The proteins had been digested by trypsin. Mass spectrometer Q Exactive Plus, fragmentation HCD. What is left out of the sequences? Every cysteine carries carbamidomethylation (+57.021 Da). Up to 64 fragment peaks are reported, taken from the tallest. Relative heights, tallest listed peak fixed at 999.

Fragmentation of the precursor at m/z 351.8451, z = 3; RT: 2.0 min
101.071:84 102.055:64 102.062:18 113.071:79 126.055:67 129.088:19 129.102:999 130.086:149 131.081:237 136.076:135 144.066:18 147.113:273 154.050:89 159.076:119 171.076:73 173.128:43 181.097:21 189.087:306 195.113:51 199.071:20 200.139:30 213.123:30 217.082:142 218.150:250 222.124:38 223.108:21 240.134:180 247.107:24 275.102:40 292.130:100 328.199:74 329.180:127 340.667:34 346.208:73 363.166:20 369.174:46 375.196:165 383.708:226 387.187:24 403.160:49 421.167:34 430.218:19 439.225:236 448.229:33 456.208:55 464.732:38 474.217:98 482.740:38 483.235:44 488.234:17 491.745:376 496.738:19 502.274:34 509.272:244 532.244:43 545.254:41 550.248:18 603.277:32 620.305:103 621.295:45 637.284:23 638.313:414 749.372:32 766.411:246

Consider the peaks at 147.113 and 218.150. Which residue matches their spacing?
The spacing comes out at 71.037. That corresponds to alanine (A), residue mass 71.037.

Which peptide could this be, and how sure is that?
ASEKEYQAK
Match confidence: 99%
Alternative assignments: none

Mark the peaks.
129.102	y1-H2O
638.313	y5
491.745	y8²⁺
189.087	internal SE-CO
147.113	y1
218.150	y2
766.411	y6
509.272	y4
131.081	a2
439.225	y7-H2O²⁺
383.708	y6²⁺
375.196	y6-NH3²⁺
130.086	y1-NH3
217.082	internal SE
136.076	immonium Y
329.180	y3-NH3
159.076	b2
620.305	y5-H2O
292.130	internal YQ
474.217	internal SEKE
101.071	immonium Q
328.199	y3-H2O
346.208	y3
102.055	immonium E
369.174	internal EKE-H2O
483.235	y8-NH3²⁺
545.254	b5
482.740	y8-H2O²⁺
448.229	y7²⁺
200.139	y2-H2O
387.187	internal EKE
199.071	internal SE-H2O
363.166	internal YQA
550.248	internal EKEY

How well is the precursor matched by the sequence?
Using the theoretical m/z of 351.8452, one obtains an error of -0.3 ppm.